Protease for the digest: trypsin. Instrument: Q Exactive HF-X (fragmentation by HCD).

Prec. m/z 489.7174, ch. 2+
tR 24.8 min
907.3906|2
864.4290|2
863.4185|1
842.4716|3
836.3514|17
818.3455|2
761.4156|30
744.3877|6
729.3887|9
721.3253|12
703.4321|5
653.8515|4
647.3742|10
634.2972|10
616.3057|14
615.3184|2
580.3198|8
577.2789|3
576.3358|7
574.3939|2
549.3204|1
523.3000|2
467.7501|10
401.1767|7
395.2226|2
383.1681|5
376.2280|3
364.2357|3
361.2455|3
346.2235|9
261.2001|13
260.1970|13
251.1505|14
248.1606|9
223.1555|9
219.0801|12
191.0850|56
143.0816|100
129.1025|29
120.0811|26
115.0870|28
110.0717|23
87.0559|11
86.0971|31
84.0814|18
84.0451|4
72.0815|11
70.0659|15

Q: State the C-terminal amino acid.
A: The residue is arginine (R).

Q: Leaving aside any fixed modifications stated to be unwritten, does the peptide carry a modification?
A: No reportable modification.

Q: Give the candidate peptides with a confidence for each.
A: AADSGSWER, very strong, 99%

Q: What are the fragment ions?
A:
m/z 577.2789: y4
m/z 634.2972: y5
m/z 721.3253: y6
m/z 836.3514: y7
m/z 907.3906: y8
m/z 143.0816: b2
m/z 818.3455: y7-H2O
m/z 115.0870: a2
m/z 84.0451: E-H2O immonium

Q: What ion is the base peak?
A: You are looking at b2 at m/z 143.0816, which corresponds to the first 2 residues (AA), charge 1+.

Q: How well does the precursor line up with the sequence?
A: theoretical_mz=489.7174; error=0.0 ppm.

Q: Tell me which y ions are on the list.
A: y4, y5, y6, y7 and y8.